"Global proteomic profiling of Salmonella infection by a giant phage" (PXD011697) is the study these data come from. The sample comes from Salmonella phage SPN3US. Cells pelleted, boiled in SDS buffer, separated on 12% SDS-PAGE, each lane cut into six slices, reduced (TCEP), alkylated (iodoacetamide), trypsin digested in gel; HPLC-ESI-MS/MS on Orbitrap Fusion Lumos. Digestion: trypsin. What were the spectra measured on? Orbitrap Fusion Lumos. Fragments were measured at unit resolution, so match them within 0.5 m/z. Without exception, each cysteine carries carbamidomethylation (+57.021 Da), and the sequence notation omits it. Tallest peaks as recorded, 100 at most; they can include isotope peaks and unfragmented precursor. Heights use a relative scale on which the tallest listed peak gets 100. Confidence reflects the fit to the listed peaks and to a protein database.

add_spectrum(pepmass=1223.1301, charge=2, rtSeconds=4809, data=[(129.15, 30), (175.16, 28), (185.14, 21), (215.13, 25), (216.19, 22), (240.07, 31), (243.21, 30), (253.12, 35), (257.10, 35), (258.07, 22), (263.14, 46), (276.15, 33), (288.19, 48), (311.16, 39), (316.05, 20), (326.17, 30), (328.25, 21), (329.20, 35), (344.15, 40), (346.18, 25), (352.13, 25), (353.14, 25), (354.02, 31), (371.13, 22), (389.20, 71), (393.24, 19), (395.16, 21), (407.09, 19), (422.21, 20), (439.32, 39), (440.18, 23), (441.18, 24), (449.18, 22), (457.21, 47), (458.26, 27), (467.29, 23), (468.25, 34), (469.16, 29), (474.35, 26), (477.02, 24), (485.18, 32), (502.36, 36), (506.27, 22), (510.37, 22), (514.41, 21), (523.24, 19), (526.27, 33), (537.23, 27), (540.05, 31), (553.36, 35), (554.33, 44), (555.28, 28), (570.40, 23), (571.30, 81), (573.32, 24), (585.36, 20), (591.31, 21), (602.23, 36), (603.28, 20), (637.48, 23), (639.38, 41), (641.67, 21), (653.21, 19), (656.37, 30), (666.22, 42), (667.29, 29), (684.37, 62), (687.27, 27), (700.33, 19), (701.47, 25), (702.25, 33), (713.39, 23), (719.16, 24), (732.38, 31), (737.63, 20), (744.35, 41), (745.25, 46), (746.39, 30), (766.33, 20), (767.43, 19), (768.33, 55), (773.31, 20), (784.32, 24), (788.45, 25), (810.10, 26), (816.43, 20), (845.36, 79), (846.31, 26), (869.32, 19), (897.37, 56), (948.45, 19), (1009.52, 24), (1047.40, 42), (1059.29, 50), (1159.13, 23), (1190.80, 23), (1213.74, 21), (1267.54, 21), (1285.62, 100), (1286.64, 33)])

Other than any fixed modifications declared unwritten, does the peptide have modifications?
Yes. Present: oxidation on M8.

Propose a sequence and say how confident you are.
LSQQNITM[Oxidation]DLPETLGSQAILEK [near certain]

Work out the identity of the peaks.
1285.62 -> y12, 571.30 -> b5, 845.36 -> y8, 389.20 -> y3, 684.37 -> b6, 768.33 -> b7-NH3, 1059.29 -> y19²⁺, 457.21 -> b4, 1047.40 -> b9, 311.16 -> b3-H2O, 502.36 -> y4, 329.20 -> b3, 276.15 -> y2, 1286.64 -> y12 13C, 129.15 -> y1-H2O, 656.37 -> a6, 846.31 -> y8 13C, 701.47 -> y6, 788.45 -> y7, 573.32 -> y5